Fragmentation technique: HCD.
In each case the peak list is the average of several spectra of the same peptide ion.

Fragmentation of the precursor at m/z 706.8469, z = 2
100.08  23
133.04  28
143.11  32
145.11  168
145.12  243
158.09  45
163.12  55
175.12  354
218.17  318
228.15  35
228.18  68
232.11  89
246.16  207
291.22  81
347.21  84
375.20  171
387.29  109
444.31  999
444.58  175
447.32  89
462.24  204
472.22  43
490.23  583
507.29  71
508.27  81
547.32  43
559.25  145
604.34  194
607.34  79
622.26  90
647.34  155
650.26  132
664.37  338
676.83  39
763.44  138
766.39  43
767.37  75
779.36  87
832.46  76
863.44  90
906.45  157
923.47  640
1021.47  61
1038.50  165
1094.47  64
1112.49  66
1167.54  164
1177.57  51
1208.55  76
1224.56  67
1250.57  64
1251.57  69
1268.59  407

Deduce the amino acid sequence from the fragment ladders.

The 2+ precursor ion, m/z 706.8469, has neutral mass 1411.679 Da.

y series, read from the C-terminus, beginning at water plus a proton (19.018):
y1 175.12: +156.10 = R
y2 447.32: +272.20 = K(+144.10)
y4 664.37: +217.05 = tentatively C + N, order unknown
y5 763.44: +99.07 = V
y? 923.47: +160.03 = tentatively C + G, order unknown
y? 1038.50: +115.03 = D
y? 1167.54: +129.04 = E
How far from the last y ion to MH+? 245.15 = T with the terminal +144.10

From a start of one proton (1.007), the b ions read from the N-terminal end:
b1 246.16: +245.15 = T with the terminal +144.10
b2 375.20: +129.04 = E
b3 490.23: +115.03 = D
b? 650.26: +160.03 = tentatively C + G, order unknown

These singly charged ions give only part of the sequence: (+144.10)-TED{160.03}V{217.05}K(+144.10)R.

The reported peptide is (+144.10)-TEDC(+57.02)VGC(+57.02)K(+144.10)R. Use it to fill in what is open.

C(+57.02) weighs 160.031, for the gap of 160.03.
GC(+57.02) weighs 217.052, for the gap of 217.05.
Total: 1411.679 Da calculated, 1411.679 Da from the precursor.

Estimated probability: 99%
Fragment matches: y1 (175.12); y2 (447.32); y4 (664.37); y5 (763.44); y6 (923.47); y6²⁺ (462.24); y7 (1038.50); y8 (1167.54); b1 (246.16); b2 (375.20); b3 (490.23); b4 (650.26); y1-NH3 (158.09); y4-NH3 (647.34); y6-NH3 (906.45); y7-NH3 (1021.47); b3-H2O (472.22); a1 (218.17); a2 (347.21); a4 (622.26); immonium C(cam) (133.04); tag ion (145.11)